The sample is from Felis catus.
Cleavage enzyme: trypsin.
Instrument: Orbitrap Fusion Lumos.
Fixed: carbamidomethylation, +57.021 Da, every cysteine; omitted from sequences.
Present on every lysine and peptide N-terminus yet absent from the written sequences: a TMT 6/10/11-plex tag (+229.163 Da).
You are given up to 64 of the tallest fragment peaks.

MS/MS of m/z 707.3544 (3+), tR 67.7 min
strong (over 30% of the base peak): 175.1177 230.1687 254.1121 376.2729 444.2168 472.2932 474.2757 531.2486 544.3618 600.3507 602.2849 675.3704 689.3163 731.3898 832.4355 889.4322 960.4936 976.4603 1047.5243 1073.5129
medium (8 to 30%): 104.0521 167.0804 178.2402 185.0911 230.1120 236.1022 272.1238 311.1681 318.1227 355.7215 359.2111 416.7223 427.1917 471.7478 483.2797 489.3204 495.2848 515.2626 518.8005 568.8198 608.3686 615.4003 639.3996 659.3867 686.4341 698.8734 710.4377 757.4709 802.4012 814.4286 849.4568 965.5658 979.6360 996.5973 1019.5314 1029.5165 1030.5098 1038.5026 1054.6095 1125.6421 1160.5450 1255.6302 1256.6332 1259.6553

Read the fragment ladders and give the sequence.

The precursor ion (m/z 707.3544, charge 3+) has a neutral mass of 2119.041 Da.

Starting from water plus a proton (19.018), the y series reads from the C-terminus:
y1 175.1177: +156.0999 = R
y? 444.2168: +269.0991 = unidentified residues
y? 531.2486: +87.0318 = S
y? 602.2849: +71.0363 = A
y? 689.3163: +87.0314 = S
y? 802.4012: +113.0849 = L/I
y? 889.4322: +87.0310 = S
y? 976.4603: +87.0281 = S
y? 1073.5129: +97.0526 = P
y? 1160.5450: +87.0321 = S
Mass difference, last y ion to MH+: 959.50 = unidentified residues

The b series goes from the N-terminus, and its starting value is a proton (1.007):
b1 359.2111: +358.2038 = E with the terminal +229.16
b2 472.2932: +113.0821 = L/I
b3 600.3507: +128.0575 = Q
b4 731.3898: +131.0391 = M
b5 832.4355: +101.0457 = T
b6 960.4936: +128.0581 = Q
b7 1047.5243: +87.0307 = S

That gives ELQMTQSPSSLSAS[gap 269.0991]R; these steps do not settle the rest. Mass does not tell L from I, so L stands for either.

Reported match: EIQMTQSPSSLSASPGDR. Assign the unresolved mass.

PGD accounts for the 269.0991 gap (calc. 269.101).
Peptide mass: 2119.042 Da (calculated).

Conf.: near certain
Ion assignments: 175.1177: y(1), 444.2168: y(4), 531.2486: y(5), 602.2849: y(6), 689.3163: y(7), 802.4012: y(8), 889.4322: y(9), 976.4603: y(10), 1073.5129: y(11), 1160.5450: y(12), 359.2111: b(1), 472.2932: b(2), 600.3507: b(3), 731.3898: b(4), 832.4355: b(5), 960.4936: b(6), 1047.5243: b(7), 427.1917: y(4)-NH3, 814.4286: b(5)-H2O, 1029.5165: b(7)-H2O, 1019.5314: a(7), 167.0804: SP-H2O internal, 185.0911: SP internal, 230.1120: TQ internal, 254.1121: SPS-H2O internal, 272.1238: SPS internal, 104.0521: imm. M, 230.1687: intact tag